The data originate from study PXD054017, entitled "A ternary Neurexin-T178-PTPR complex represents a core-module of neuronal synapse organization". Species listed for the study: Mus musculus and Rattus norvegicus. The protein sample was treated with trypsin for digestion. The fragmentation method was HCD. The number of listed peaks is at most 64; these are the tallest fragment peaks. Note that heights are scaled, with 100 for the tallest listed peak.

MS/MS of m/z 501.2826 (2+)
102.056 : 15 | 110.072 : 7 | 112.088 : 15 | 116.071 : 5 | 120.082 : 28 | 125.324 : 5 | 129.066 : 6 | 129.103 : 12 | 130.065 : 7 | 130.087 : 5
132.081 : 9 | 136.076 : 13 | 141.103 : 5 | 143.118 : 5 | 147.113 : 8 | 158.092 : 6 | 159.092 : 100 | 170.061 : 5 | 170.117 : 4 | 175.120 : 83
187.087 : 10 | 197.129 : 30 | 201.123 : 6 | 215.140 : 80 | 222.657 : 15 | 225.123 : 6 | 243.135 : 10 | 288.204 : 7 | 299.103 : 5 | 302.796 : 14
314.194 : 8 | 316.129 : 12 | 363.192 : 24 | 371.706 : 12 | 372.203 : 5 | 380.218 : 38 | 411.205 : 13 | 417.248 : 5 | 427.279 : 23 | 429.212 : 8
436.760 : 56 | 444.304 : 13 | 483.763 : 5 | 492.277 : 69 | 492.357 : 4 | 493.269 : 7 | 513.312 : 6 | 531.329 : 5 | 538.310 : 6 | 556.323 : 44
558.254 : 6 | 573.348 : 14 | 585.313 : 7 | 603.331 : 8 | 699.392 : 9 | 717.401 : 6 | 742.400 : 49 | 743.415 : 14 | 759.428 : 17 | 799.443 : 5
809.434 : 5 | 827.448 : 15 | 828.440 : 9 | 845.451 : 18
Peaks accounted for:
  175.120 y1 +R
  288.204 y2 +L
  444.304 y3 +R
  573.348 y4 +E
  759.428 y5 +W
  380.218 y5²⁺
  243.135 b2 +LE
  429.212 b3 +W
  558.254 b4 +E
  827.448 b6 +RL
  158.092 y1-NH3
  427.279 y3-NH3
  556.323 y4-NH3
  742.400 y5-NH3
  371.706 y5-NH3²⁺
  225.123 b2-H2O
  411.205 b3-H2O
  809.434 b6-H2O
  215.140 a2
  799.443 a6
  492.277 p-H2O²⁺
  316.129 internal EW
  585.313 internal WERL
  102.056 immonium E
  112.088 immonium R-NH3
  159.092 immonium W
Putative peptide: LEWERLR
Estimated probability: 0.35
Lower-ranked matches: LEWERIR (confidence 0.35); ELWERLR (confidence 0.25)
Observed mass: 1000.551 Da